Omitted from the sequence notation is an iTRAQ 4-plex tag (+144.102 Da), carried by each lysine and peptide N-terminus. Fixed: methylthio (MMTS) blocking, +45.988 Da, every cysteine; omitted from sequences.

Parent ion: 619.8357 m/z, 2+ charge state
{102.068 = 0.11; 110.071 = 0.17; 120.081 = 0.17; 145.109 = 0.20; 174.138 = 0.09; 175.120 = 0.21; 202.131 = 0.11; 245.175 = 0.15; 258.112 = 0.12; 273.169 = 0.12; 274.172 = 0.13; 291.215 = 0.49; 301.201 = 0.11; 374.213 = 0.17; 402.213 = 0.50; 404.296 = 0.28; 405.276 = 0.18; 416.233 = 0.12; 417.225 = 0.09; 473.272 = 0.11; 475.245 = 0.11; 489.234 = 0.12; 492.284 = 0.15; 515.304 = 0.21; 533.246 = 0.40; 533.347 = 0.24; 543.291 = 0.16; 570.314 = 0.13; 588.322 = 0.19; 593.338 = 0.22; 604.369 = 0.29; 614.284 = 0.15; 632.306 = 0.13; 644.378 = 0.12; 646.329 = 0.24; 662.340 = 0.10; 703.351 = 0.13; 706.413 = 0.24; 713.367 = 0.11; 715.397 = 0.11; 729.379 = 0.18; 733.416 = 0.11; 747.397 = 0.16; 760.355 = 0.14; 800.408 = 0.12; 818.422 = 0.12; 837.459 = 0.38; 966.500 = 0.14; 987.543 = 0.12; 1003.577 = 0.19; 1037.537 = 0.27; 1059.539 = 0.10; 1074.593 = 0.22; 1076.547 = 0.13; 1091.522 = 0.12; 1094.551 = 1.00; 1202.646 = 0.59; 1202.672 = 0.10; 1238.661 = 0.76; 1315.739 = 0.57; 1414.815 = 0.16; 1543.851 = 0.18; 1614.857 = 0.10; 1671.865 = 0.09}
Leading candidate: GAEMLTAFVR (prob. 99%)
Molecular formula: C52[13C]3H91N14[15N]O15S
Protein: GMP synthase [glutamine-hydrolyzing] (guaA, A0A2W1KGP0)
Residues the ladder does not order: F8-V9
Annotated peaks:
y1+	175.120
y4+	492.284
y5+	593.338
y6+	706.413
y7+	837.459
y8+	966.500
y9+	1037.537
b1+	202.131
b2+	273.169
b3+	402.213
b4+	533.246
b5+	646.329
b6+	747.397
b7+	818.422
y8-NH3++	475.245
b6-H2O+	729.379
b7-H2O+	800.408
a1+	174.138
a2+	245.175
a3+	374.213
precursor+	1238.661
imm F	120.081
whole tag	145.109
Further peaks fit a co-eluting peptide: AEAESVKAQLVEAGAEAEIK, 4+, precursor 619.60. Ions: y1+ 291.215, y2+ 404.296, y5+ 733.416, b8+ 1074.593, b10+ 1315.739, b11+ 1414.815, b12+ 1543.851

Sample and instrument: Material from Acidithiobacillus ferrooxidans ATCC 53993 was analysed. Sample details: strain: ATCC 53993; material: cells; itraq mix: control (114), adapted to 100 mM CdSO4 (115), 60 min shock in 75 mM CdSO4 (116). The protease here was trypsin. Instrument of acquisition: TripleTOF 5600.